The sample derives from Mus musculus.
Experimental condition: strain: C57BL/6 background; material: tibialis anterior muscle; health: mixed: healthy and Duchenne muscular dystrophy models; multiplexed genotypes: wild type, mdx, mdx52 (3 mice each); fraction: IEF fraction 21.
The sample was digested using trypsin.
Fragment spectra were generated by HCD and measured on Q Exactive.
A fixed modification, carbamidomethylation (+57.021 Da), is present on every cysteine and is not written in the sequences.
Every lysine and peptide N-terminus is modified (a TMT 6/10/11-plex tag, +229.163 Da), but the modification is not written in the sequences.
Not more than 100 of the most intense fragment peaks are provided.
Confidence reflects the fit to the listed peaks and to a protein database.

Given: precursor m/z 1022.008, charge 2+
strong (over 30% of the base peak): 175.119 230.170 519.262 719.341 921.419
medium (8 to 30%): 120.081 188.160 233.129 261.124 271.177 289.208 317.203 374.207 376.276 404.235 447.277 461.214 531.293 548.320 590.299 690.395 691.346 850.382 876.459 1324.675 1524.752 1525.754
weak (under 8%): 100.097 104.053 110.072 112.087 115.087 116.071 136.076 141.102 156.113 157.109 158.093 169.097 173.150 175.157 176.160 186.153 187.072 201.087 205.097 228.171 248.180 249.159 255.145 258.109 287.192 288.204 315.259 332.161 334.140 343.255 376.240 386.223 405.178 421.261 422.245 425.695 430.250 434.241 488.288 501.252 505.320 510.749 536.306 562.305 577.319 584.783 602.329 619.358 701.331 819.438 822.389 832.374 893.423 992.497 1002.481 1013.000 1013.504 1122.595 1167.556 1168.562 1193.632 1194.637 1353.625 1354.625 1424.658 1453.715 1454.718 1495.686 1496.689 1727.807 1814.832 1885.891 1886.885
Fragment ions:
Imm-M 104.053
Imm-R-NH3 112.087
Imm-F 120.081
Imm-Y 136.076
int. AP-CO 141.102
y1-H2O 157.109
y1-NH3 158.093
int. AP 169.097
y1 175.119
int. DA 187.072
int. AE 201.087
int. FG 205.097
intact tag 230.170
int. PY-CO 233.129
int. GEA 258.109
int. PY 261.124
y2-NH3 271.177
y2 288.204
a1 289.208
b1 317.203
int. APY 332.161
int. FGE 334.140
int. PYL 374.207
a2 376.240
b2-H2O 386.223
b2 404.235
int. FGEA 405.178
y3-NH3 434.241
b3-H2O 501.252
b3 519.262
y4-NH3 531.293
y4 548.320
a4 562.305
b4 590.299
y5-NH3 602.329
y5 619.358
y6 690.395
a5 691.346
b5-H2O 701.331
b5 719.341
y7 819.438
a6 822.389
b6-H2O 832.374
b6 850.382
y8 876.459
a7 893.423
b7 921.419
b8-H2O 1002.481
prec-H2O++ 1013.000
prec-H2O++ 13C 1013.504
y10 1122.595
b9 1167.556
b9 13C 1168.562
y11 1193.632
y11 13C 1194.637
y12 1324.675
b11 1353.625
b11 13C 1354.625
b12 1424.658
y13 1453.715
y13 13C 1454.718
b13 1495.686
b13 13C 1496.689
y14 1524.752
y14 13C 1525.754
Hits:
  SSDAEMAVFGEAAPYLR, probability 99%
PTMs: only the fixed ones | Molecular formula: C87[13C]4H140N21[15N]O29S | Calculated monoisotopic mass: 2041.9982 Da | Bonds covered: 14 of 16 | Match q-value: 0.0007 | Precursor neutral mass: 2042.001 Da | Residues whose order the peaks leave open: V8-F9, P14-Y15